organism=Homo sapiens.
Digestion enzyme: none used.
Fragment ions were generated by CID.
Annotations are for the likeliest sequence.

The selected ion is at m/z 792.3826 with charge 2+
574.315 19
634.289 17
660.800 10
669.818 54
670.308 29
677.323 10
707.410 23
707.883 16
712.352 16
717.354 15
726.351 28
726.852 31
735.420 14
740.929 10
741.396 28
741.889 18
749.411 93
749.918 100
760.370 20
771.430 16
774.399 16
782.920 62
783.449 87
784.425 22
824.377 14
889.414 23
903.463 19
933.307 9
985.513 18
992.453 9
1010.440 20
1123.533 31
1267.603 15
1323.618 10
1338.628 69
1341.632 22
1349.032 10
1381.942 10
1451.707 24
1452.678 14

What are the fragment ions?
574.315 [y5+], 760.370 [y7+], 889.414 [y8+], 1123.533 [y10+], 1341.632 [y12+], 824.377 [b7+], 1010.440 [b9+], 1267.603 [b11+], 634.289 [b11++], 1338.628 [b12+], 669.818 [b12++], 1451.707 [b13+], 726.351 [b13++], 1323.618 [y12-H2O+], 1452.678 [y13-H2O+], 677.323 [b6-H2O+], 992.453 [b9-H2O+], 660.800 [b12-H2O++], 717.354 [b13-H2O++], 726.852 [b13++ M+1]

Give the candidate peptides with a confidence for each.
IEFASFEDAKEALN (confidence 99%)